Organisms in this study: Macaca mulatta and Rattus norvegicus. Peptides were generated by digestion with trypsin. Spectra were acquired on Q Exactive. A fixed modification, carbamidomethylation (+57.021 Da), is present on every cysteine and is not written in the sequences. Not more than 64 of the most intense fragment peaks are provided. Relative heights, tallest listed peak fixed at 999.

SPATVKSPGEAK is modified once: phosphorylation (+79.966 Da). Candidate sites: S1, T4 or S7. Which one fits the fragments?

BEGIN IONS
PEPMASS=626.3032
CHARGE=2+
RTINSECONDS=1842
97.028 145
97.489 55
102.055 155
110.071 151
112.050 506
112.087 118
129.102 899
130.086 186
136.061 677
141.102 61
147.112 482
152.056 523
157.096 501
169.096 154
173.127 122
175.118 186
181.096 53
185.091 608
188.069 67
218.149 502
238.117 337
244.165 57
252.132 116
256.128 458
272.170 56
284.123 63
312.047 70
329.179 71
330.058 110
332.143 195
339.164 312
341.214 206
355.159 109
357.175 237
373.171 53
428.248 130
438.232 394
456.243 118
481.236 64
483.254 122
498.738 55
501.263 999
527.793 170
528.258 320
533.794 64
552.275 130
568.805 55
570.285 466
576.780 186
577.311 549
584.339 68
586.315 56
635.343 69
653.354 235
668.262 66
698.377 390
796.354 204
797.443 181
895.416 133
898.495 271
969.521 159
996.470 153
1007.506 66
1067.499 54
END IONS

b4 at 357.175, y7 at 796.354 and y8 at 895.416 can be explained by S7 but not by T4. The observation of b2 at 185.091, b3 at 256.128 and b4 at 357.175 is consistent with S7 and inconsistent with S1. Site: S7. Peptide: SPATVKS(ph)PGEAK.

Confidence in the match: very high, 99%
Peak identities: 501.263 is y5 | 129.102 is y1-H2O | 185.091 is b2 | 577.311 is p-H3PO4^2+ | 218.149 is y2 | 157.096 is a2 | 147.112 is y1 | 570.285 is y6-H3PO4 | 256.128 is b3 | 438.232 is b5-H2O | 698.377 is y7-H3PO4 | 238.117 is b3-H2O | 339.164 is b4-H2O | 898.495 is y9-H3PO4 | 357.175 is b4 | 653.354 is b7-H3PO4 | 796.354 is y7 | 130.086 is y1-NH3 | 797.443 is y8-H3PO4 | 969.521 is y10-H3PO4 | 102.055 is imm E | 169.096 is int PA | 996.470 is y9 | 895.416 is y8 | 428.248 is a5 | 483.254 is y5-H2O | 456.243 is b5 | 355.159 is int PGEA | 329.179 is y3-H2O | 584.339 is b6 | 668.262 is y6 | 1007.506 is b11-H3PO4 | 533.794 is y11-H3PO4^2+ | 284.123 is int PGE | 141.102 is int PA-CO | 498.738 is y9^2+ | 1067.499 is y10